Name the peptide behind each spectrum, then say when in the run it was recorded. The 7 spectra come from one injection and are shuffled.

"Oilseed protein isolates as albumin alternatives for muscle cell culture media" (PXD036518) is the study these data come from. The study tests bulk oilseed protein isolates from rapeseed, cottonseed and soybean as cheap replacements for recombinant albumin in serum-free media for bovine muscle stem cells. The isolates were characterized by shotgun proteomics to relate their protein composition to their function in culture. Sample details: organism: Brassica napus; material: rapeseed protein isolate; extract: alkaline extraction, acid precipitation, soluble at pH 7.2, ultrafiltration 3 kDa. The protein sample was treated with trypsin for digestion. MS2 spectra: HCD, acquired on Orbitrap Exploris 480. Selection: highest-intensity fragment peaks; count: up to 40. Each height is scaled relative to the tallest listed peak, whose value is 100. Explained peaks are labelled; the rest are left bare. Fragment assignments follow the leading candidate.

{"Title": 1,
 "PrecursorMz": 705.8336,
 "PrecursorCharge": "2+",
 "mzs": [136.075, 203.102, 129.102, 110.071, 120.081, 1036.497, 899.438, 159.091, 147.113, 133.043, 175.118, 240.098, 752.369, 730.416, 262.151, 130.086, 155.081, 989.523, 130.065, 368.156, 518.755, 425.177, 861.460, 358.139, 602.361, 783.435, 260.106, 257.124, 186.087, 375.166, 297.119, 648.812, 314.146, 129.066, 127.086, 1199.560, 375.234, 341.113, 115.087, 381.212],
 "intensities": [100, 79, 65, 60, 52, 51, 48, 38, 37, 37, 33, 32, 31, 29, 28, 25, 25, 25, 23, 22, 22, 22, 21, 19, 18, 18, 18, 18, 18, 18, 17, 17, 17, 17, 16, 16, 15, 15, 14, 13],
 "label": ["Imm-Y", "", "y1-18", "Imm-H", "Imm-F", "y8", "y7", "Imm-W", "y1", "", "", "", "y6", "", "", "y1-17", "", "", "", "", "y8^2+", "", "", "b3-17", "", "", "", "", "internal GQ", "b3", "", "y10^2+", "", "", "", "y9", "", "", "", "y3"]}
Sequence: NPYHFGQWSFK
P(correct): 0.99
Other possibilities: none
Recorded at 46.1 min

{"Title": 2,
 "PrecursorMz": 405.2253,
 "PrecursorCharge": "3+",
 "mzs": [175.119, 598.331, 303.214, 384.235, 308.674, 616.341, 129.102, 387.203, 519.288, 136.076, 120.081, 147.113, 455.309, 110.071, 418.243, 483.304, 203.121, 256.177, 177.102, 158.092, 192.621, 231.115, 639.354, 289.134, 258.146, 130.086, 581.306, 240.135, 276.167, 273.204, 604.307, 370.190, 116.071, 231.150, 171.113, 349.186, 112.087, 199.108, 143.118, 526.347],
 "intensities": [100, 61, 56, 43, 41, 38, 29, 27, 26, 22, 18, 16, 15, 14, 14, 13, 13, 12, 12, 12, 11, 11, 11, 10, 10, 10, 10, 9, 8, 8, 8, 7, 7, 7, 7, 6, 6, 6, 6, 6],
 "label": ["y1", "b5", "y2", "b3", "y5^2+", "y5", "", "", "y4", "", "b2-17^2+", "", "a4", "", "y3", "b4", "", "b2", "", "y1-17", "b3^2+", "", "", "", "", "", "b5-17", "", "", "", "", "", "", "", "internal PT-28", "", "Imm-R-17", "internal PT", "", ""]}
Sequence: RVQVDPTDKR
P(correct): 0.99
Other possibilities: none
Recorded at 16.3 min

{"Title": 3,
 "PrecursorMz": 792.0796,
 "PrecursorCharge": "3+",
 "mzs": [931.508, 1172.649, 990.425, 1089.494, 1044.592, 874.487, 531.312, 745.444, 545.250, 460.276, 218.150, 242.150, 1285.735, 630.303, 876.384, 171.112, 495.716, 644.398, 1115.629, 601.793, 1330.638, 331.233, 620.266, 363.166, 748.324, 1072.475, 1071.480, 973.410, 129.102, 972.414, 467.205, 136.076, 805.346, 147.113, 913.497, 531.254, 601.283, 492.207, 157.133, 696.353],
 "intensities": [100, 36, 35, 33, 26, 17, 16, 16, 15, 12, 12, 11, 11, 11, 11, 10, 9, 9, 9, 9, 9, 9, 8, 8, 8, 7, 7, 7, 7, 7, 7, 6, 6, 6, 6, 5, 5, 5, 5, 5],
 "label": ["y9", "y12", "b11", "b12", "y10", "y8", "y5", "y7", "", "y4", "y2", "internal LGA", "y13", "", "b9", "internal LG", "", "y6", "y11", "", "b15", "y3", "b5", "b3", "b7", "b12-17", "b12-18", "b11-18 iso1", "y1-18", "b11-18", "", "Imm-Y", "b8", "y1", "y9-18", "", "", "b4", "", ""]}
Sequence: YAQEQGAGAGGVLGAIGETIAEIAK
P(correct): 0.99
Other possibilities: none
Recorded at 68.9 min

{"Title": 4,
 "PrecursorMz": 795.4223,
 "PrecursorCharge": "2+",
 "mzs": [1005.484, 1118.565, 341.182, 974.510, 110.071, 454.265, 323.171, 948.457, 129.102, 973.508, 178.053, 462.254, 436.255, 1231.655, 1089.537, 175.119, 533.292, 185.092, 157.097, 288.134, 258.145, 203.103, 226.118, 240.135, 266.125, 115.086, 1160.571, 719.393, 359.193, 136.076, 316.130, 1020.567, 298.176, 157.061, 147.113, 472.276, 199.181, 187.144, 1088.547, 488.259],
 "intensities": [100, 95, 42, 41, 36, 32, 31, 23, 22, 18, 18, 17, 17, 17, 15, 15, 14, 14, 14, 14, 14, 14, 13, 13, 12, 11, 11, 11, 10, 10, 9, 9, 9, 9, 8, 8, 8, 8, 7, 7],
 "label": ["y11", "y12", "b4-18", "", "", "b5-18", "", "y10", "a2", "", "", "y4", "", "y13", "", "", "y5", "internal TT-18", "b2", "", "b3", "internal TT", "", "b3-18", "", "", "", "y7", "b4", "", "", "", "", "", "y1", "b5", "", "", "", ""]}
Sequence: GVTTIIGGGDSVASVEK
P(correct): 0.99
Other possibilities: none
Recorded at 46.6 min

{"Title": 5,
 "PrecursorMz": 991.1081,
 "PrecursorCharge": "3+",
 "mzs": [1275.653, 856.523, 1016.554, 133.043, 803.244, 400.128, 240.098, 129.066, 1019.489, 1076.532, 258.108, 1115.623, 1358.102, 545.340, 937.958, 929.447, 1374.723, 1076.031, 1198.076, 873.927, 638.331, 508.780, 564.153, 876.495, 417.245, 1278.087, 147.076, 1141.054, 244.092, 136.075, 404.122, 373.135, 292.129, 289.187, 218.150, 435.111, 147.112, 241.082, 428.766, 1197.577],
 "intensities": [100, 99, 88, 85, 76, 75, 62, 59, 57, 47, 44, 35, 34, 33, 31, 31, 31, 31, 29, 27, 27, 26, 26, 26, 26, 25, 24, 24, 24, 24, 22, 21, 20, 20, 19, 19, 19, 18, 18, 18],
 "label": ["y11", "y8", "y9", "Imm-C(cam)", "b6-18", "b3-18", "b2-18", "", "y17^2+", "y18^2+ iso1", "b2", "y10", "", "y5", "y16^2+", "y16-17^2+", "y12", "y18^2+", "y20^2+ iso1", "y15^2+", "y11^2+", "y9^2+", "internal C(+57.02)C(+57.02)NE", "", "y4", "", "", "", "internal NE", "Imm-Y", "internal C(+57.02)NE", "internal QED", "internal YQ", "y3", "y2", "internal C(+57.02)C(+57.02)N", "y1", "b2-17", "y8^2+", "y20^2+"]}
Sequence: EQC(+57.02)C(+57.02)NELYQEDQVC(+57.02)VC(+57.02)PTLKQAAK
P(correct): 0.99
Other possibilities: none
Recorded at 44.1 min

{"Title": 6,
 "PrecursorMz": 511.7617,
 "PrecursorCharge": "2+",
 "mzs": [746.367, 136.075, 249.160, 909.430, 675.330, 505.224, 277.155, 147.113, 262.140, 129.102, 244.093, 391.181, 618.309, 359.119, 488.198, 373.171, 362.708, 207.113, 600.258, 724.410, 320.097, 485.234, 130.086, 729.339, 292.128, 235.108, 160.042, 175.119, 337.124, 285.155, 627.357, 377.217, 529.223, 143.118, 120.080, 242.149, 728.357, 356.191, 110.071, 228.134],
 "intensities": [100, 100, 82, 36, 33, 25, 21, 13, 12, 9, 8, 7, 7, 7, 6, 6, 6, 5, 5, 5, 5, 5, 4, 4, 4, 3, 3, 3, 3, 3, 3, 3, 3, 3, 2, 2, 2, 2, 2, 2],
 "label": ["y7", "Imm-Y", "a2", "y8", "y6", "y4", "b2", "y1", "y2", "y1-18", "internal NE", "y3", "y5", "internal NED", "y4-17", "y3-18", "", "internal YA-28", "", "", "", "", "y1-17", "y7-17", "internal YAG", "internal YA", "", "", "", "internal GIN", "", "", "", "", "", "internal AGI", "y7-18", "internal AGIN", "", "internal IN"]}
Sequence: IYAGINEDK
P(correct): 0.99
Other possibilities: none
Recorded at 34.9 min

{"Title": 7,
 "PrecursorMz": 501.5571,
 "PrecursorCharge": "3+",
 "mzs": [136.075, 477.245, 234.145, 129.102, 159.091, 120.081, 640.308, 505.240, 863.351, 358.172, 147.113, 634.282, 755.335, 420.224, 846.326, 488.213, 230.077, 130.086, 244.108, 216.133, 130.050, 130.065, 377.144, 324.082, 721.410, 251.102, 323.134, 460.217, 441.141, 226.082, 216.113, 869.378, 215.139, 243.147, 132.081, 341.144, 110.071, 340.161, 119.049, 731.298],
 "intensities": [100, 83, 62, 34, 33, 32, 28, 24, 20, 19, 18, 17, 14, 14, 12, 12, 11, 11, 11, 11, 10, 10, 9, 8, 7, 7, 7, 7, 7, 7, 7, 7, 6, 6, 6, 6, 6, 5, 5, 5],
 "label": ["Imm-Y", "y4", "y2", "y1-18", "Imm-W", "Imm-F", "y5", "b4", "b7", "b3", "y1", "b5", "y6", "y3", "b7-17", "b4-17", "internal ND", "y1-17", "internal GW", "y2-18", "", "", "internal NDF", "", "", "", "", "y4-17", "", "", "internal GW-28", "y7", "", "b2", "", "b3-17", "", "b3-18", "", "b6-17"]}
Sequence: KNDFENDYGWSK
P(correct): 0.99
Other possibilities: none
Recorded at 38.9 min